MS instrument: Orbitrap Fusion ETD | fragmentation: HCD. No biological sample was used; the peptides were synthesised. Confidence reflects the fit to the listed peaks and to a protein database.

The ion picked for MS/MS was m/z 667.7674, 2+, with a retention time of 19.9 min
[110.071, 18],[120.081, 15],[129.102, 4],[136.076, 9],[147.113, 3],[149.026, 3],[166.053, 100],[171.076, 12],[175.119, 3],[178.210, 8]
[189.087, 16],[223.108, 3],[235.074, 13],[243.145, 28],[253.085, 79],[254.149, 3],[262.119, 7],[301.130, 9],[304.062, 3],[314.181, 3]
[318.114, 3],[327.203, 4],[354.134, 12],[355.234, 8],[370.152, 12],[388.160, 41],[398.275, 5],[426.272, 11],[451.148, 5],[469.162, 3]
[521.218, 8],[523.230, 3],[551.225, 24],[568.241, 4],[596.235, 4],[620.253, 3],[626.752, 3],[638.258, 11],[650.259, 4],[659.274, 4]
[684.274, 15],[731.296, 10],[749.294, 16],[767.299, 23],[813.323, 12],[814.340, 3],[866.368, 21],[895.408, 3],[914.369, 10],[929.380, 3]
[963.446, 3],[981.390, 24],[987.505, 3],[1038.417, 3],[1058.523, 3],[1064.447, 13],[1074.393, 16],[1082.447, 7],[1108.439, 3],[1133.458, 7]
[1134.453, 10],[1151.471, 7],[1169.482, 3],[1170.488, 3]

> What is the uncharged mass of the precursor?
Neutral mass: 1333.520 Da; formula: (m/z − 1.00728) × 2.

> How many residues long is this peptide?
11 residues long.

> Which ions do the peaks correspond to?
y1+ = 166.05; y2+ = 253.09; b3+ = 388.16; b8+ = 981.39; b4+ = 551.23; b6+ = 767.30; b7+ = 866.37; immonium H = 110.07; y2-CH4SO+ = 189.09; b6-H2O+ = 749.29; y2-H2O+ = 235.07; b9-H2O+ = 1064.45; y3+ = 354.13; b3-H2O+ = 370.15; b5+ = 638.26; immonium Y = 136.08; int. YH = 301.13; b9+ = 1082.45; b10-H2O+ = 1151.47; y4-H2O+ = 451.15; a4+ = 523.23; a2+ = 223.11; b10+ iso1 = 1170.49; y4+ = 469.16; b10+ = 1169.48; b5-H2O+ = 620.25

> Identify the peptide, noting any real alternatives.
SYHYSEVDTSM[+15.9949]
ID confidence: near certain, 99%

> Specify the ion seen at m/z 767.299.
m/z 767.299 is due to b6+, that is, the first 6 residues (SYHYSE), charge 1+.

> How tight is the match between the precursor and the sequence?
Since the calculated m/z is 667.7639, the error works out to +5.2 ppm.

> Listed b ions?
b3, b4, b5, b6, b7, b8, b9 and b10.

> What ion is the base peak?
For m/z 166.053, the assignment is y1+: the last residue (M), charge 1+.